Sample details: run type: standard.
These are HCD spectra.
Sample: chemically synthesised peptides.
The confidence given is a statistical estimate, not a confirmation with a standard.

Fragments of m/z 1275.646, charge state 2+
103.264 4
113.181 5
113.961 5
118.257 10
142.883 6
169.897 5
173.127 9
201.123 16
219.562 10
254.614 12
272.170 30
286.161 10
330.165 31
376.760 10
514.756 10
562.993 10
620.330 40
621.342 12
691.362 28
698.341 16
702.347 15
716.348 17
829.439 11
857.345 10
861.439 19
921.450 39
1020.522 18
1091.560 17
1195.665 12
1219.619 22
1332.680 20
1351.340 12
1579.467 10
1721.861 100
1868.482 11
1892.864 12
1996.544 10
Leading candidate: SLELDTGLPYELQAVTEAPHNPR (prob. 99%)
PTMs: none; Theoretical neutral mass: 2549.2762 Da; Matched intensity: 68%; Precursor neutral mass: 2549.277 Da; Residues whose order the peaks leave open: S1-L2, L4-G7, P9-L12, T16-E17, P19-N21, P22-R23
Interpreted peaks: {"1721.86": "y15", "620.33": "y5", "921.45": "y8", "330.17": "b3", "272.17": "y2", "691.36": "y6", "1219.62": "y11", "861.44": "y15(2+)", "1020.52": "y9", "1091.56": "y10", "716.35": "b7", "201.12": "b2", "698.34": "b7-H2O", "702.35": "internal PYELQA", "829.44": "b8", "173.13": "a2"}